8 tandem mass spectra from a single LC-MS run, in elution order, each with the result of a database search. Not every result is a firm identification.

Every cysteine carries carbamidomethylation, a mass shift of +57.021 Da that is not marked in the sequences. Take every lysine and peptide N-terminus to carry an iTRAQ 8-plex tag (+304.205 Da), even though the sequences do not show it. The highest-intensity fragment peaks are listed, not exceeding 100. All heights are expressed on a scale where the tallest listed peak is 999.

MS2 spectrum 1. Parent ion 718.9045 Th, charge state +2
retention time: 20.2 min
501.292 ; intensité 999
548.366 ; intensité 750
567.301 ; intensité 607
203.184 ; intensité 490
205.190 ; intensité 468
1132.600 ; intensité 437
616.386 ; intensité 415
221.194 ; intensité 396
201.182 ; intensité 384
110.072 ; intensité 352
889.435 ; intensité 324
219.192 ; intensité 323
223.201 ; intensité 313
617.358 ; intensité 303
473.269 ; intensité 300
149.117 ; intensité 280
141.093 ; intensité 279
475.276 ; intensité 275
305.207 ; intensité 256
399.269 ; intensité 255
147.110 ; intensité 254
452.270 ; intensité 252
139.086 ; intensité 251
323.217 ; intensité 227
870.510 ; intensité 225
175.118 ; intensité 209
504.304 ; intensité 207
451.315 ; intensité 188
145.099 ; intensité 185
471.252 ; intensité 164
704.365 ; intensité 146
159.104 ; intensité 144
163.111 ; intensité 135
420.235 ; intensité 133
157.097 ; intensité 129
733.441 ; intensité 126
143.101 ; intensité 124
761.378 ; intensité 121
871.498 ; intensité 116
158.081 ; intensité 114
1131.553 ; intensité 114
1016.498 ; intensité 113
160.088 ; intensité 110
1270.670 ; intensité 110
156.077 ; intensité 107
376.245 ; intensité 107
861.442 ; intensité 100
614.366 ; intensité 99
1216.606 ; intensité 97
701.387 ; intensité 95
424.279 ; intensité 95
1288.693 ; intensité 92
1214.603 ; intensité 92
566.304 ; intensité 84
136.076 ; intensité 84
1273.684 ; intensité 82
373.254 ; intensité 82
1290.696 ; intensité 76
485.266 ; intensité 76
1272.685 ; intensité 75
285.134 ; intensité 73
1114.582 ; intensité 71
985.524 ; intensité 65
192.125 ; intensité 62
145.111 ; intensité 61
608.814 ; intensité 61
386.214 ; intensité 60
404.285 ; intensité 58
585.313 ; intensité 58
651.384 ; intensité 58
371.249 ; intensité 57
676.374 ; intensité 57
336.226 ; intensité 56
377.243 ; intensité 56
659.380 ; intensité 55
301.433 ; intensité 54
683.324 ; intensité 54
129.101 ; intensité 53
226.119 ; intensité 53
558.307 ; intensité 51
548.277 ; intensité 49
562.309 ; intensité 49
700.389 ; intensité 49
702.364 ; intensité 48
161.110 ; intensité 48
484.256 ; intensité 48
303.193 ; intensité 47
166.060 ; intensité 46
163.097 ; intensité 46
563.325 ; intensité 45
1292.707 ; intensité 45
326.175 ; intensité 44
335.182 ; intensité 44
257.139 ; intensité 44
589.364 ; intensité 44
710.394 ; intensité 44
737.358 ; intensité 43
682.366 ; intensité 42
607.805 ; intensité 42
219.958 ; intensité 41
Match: FDHGQPK (almost certain, 98%)
Assignments: 110.072 (imm. H), 305.207 (cleaved tag), 424.279 (a1+), 451.315 (y1+), 452.270 (b1+), 484.256 (y6-H2O++), 548.366 (y2+), 567.301 (b2+), 676.374 (a3+), 704.365 (b3+), 710.394 (precursor-NH3++), 733.441 (y4+), 761.378 (b4+), 861.442 (a5+), 870.510 (y5+), 889.435 (b5+), 985.524 (y6+)

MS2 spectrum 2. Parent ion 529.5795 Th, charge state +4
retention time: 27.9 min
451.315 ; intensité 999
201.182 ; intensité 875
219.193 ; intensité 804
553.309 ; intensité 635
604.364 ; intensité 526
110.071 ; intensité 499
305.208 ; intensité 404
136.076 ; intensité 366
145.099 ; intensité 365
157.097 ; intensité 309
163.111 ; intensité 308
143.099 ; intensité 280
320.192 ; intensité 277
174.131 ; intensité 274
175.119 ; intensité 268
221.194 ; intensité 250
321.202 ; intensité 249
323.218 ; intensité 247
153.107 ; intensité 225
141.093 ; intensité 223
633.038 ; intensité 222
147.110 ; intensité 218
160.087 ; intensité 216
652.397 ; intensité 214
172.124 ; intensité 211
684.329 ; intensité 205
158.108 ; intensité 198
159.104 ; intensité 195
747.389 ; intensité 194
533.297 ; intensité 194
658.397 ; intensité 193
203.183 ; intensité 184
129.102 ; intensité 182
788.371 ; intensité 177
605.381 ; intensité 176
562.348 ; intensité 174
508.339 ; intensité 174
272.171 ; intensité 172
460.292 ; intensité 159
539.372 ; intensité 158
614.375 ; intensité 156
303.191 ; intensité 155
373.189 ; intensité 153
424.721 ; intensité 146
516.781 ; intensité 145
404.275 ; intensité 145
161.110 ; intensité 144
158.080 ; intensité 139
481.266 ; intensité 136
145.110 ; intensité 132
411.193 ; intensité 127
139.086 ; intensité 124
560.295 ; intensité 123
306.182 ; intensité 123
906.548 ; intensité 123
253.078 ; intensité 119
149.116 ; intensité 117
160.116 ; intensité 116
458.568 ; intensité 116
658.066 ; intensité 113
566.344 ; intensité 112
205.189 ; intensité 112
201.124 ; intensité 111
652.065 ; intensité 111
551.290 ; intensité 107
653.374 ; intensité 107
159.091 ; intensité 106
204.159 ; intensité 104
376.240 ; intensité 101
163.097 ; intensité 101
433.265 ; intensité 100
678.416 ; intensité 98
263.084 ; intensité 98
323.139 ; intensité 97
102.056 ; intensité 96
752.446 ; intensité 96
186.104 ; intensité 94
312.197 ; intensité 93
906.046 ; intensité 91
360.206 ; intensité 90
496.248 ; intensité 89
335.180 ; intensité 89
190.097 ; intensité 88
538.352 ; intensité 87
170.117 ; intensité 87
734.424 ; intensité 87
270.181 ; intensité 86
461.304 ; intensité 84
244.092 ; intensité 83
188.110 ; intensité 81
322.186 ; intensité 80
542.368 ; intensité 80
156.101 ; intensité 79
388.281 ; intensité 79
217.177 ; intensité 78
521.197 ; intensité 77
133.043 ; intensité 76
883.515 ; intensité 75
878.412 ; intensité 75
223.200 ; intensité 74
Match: REEELASLKK (highly likely, 90%)
Assignments: 102.056 (imm. E), 305.208 (cleaved tag), 424.721 (b4++), 451.315 (y1+), 481.266 (b5++), 516.781 (b6++), 542.368 (y4++), 551.290 (b7-H2O++), 560.295 (b7++)

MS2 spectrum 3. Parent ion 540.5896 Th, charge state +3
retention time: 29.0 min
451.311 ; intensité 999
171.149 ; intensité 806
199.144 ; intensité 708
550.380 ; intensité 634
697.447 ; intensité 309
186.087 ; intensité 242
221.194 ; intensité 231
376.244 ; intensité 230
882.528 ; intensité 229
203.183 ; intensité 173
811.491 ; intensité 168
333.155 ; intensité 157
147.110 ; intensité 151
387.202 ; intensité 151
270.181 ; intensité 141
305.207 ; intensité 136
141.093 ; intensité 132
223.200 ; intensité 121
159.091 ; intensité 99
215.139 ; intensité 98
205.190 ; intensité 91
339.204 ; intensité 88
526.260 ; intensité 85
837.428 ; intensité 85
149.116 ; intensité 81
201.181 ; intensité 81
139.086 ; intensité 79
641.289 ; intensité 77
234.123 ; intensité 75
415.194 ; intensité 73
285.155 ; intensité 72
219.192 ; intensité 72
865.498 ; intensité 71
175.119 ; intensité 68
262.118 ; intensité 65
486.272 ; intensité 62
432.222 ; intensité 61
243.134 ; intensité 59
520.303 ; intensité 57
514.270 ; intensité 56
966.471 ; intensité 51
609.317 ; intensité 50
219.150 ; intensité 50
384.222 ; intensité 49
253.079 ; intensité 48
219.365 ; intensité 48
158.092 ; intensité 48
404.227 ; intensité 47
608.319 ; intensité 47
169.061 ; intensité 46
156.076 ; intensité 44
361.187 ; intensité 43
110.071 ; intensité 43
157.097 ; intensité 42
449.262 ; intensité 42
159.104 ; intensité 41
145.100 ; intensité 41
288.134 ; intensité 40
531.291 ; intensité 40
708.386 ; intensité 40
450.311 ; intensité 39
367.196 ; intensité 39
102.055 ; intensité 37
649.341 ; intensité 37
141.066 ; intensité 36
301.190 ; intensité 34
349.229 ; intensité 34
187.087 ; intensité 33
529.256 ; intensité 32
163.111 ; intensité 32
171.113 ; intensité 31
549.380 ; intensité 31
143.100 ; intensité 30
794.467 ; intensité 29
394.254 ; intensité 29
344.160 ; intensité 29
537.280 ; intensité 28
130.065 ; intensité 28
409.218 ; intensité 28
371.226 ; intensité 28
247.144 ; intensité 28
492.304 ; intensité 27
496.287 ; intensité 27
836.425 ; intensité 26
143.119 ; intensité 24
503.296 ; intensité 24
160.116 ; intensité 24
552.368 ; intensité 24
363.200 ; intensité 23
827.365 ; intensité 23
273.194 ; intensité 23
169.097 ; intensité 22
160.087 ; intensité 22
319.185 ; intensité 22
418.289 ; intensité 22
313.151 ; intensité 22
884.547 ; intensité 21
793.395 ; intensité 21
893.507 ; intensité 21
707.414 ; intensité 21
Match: SGAESGWDYSTR (highly likely, 90%)
Assignments: 102.055 (imm. E), 158.092 (y1-NH3+), 159.091 (imm. W), 175.119 (y1+), 363.200 (y3+), 449.262 (b2+), 492.304 (a3+), 520.303 (b3+), 526.260 (y4+), 641.289 (y5+), 649.341 (b4+), 793.395 (b6+), 827.365 (y6+)

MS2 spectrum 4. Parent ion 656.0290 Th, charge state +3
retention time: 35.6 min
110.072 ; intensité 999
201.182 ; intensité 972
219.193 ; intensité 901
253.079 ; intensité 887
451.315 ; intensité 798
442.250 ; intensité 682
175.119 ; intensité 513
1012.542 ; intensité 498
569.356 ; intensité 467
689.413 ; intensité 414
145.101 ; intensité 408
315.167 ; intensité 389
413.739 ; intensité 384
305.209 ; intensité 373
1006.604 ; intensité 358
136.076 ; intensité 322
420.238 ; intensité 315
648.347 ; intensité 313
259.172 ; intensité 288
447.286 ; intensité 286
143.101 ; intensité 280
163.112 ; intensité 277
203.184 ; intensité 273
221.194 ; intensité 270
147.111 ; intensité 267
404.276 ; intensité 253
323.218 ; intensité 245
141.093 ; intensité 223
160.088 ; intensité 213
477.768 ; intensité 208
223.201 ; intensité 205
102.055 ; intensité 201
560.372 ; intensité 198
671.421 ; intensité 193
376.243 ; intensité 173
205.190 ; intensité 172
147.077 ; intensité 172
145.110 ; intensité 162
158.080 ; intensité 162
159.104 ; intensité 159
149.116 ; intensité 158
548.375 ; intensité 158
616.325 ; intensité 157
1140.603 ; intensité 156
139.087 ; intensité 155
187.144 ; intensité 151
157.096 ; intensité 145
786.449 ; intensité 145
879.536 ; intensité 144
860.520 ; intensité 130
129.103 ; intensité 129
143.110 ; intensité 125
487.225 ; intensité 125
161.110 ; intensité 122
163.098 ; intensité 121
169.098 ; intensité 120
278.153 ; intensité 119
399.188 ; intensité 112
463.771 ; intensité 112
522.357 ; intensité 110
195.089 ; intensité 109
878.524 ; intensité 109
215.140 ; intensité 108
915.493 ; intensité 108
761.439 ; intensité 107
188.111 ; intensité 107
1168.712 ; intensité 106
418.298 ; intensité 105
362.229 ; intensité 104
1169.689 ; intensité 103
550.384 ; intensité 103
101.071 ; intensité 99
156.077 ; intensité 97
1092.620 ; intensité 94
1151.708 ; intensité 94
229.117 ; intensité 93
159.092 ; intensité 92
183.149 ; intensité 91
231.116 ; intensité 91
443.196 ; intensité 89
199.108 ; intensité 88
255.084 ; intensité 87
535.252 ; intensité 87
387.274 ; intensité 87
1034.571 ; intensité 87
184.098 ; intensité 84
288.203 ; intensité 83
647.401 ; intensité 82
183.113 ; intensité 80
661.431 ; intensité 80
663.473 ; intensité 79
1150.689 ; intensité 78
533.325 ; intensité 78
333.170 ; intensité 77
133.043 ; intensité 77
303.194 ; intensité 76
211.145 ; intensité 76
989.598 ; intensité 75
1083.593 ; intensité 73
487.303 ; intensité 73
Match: AAIEHGAPEDAILQAR (almost certain, 99%)
Assignments: 101.071 (imm. Q), 102.055 (imm. E), 110.072 (imm. H), 175.119 (y1+), 413.739 (b5++), 442.250 (b6++), 447.286 (b2+), 477.768 (b7++), 487.303 (y4+), 560.372 (b3+), 671.421 (y6+), 689.413 (b4+), 786.449 (y7+), 915.493 (y8+), 1012.542 (y9+), 1083.593 (y10+), 1140.603 (y11+)

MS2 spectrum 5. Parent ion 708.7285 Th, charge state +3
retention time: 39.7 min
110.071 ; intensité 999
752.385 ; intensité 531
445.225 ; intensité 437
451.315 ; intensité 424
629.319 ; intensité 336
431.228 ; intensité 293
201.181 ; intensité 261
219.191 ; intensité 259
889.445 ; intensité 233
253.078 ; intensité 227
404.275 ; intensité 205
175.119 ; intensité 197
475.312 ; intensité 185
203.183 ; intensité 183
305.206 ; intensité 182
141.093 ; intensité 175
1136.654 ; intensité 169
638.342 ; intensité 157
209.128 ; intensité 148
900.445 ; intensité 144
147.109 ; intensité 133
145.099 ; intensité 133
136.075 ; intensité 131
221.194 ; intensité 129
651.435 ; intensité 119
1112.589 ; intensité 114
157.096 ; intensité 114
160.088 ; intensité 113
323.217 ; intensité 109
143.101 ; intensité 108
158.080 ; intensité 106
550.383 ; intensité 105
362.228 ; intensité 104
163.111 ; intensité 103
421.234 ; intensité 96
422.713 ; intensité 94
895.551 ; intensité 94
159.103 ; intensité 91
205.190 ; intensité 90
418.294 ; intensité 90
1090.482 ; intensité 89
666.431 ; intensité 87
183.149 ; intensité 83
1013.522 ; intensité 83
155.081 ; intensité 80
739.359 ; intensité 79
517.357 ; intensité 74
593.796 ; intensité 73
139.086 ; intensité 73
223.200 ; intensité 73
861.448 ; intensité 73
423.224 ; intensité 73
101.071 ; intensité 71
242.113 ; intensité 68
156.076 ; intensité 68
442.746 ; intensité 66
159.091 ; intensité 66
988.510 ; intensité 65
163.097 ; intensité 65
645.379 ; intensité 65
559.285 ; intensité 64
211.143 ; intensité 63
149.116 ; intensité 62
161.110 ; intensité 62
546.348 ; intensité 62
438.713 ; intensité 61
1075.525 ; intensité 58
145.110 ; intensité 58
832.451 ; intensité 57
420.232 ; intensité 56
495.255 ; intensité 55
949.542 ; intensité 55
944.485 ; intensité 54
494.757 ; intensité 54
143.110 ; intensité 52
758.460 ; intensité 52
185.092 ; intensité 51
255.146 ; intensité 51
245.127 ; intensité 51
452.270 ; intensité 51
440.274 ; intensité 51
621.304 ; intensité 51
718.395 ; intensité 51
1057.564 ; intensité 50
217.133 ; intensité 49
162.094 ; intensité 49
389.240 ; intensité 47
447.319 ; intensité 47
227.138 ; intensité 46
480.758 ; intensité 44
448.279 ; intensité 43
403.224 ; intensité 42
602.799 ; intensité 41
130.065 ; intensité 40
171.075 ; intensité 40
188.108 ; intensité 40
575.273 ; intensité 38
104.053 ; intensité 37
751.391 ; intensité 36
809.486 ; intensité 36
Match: FADNHVPGSPFTVK (almost certain, 99%)
Assignments: 110.071 (imm. H), 242.113 (internal PGS), 445.225 (b5++), 448.279 (y5++), 451.315 (y1+), 494.757 (b6++), 495.255 (b6++ 13C), 550.383 (y2+), 638.342 (b3+), 651.435 (y3+), 752.385 (b4+), 861.448 (a5+), 889.445 (b5+), 895.551 (y5+), 988.510 (b6+), 1136.654 (y8+)

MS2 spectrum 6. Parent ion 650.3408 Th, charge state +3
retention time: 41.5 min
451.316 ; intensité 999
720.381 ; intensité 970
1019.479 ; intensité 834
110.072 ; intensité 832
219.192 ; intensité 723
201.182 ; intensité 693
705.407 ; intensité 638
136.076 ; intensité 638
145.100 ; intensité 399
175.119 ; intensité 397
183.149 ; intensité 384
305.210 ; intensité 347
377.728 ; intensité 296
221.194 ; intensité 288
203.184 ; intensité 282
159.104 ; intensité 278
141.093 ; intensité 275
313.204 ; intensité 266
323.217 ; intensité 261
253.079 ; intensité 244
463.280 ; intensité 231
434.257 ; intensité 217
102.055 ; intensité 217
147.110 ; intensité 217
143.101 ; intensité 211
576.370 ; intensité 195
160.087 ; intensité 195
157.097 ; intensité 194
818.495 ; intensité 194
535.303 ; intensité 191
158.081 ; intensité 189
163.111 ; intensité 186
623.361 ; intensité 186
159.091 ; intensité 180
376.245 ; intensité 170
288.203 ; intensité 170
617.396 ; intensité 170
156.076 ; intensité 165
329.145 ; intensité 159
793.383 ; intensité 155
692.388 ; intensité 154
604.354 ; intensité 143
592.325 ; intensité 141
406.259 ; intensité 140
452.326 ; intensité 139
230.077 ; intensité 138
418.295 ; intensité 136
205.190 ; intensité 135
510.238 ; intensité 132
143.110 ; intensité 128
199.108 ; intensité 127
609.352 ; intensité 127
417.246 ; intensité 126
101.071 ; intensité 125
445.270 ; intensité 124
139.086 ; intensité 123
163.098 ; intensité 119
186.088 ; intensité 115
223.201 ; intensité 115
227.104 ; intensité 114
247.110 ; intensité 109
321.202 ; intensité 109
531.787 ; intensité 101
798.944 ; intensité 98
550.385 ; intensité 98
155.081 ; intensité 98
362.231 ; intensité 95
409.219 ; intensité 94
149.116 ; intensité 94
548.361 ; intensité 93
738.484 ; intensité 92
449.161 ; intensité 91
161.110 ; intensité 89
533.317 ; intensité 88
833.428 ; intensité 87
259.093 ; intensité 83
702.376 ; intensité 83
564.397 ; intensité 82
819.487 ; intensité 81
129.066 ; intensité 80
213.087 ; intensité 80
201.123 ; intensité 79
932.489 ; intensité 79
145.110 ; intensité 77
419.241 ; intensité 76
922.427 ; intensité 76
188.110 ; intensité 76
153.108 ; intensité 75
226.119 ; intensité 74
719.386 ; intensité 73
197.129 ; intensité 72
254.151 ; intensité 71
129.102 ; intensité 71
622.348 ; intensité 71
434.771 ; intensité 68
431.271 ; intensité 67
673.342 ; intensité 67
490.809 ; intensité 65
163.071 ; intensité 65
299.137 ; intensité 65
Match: TEGQPLPEFNDELR (highly likely, 90%)
Assignments: 101.071 (imm. Q), 102.055 (imm. E), 175.119 (y1+), 288.203 (y2+), 305.210 (cleaved tag), 406.259 (b1+), 417.246 (y3+), 510.238 (y8++), 535.303 (b2+), 592.325 (b3+), 692.388 (a4+), 702.376 (b4-H2O+), 720.381 (b4+), 793.383 (y6+), 922.427 (y7+), 1019.479 (y8+)

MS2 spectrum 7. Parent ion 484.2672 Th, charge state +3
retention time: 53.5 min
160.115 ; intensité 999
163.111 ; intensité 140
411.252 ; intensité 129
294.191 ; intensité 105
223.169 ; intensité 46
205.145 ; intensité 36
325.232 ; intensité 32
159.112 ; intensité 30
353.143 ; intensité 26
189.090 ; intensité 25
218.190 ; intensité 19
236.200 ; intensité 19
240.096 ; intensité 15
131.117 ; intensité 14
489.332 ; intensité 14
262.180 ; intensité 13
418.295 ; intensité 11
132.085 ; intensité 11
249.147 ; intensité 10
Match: LAMVEADLER (about even, 60%); none of these (about even, 40%)
Assignments: 418.295 (b1+), 489.332 (b2+)

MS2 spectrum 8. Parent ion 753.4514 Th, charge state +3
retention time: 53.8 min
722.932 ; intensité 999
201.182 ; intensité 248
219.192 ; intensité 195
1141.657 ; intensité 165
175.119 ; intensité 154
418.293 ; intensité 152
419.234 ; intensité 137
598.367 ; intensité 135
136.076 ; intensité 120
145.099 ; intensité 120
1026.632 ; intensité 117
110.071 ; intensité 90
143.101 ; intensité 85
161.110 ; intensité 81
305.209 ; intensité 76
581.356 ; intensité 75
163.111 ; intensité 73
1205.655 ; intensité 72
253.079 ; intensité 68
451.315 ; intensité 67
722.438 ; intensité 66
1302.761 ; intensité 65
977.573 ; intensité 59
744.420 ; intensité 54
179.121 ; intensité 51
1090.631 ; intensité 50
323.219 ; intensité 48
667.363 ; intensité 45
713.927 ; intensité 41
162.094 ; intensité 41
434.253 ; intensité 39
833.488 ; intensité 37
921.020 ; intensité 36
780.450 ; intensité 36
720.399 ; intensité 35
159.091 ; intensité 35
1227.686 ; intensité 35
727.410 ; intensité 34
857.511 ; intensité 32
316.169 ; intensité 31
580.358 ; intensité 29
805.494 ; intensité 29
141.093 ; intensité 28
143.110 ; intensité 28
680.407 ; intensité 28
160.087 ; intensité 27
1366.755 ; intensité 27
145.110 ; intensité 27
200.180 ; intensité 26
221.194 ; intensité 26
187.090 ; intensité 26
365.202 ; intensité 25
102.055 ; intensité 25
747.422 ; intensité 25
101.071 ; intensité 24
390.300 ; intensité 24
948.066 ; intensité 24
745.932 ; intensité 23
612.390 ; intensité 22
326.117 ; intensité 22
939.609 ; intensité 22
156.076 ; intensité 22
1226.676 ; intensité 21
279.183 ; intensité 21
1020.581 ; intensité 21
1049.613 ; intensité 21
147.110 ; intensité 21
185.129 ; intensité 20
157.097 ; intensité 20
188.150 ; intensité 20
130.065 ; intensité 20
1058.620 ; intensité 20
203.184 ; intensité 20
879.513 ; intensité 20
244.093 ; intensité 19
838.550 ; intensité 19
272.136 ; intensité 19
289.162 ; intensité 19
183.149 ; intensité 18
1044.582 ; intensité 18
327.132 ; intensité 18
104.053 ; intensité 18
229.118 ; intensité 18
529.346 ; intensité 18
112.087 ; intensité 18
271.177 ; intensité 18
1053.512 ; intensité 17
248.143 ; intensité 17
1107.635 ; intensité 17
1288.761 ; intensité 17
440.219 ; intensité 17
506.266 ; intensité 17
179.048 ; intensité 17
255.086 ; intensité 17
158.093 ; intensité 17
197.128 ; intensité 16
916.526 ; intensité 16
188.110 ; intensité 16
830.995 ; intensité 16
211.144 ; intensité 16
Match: IYYLIEKEPLVNR (almost certain, 99%)
Assignments: 102.055 (imm. E), 112.087 (imm. R-NH3), 136.076 (imm. Y), 158.093 (y1-NH3+), 175.119 (y1+), 272.136 (y2-NH3+), 289.162 (y2+), 390.300 (a1+), 418.293 (b1+), 580.358 (y7++), 581.356 (b2+), 598.367 (y5+), 727.410 (y6+), 744.420 (b3+), 830.995 (b8++), 857.511 (b4+), 879.513 (b9++), 921.020 (y12++), 1288.761 (y8+)

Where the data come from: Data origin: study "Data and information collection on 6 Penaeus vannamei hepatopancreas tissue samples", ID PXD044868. The sample is from Penaeus vannamei. Digested with trypsin. MS/MS acquired on Q Exactive HF.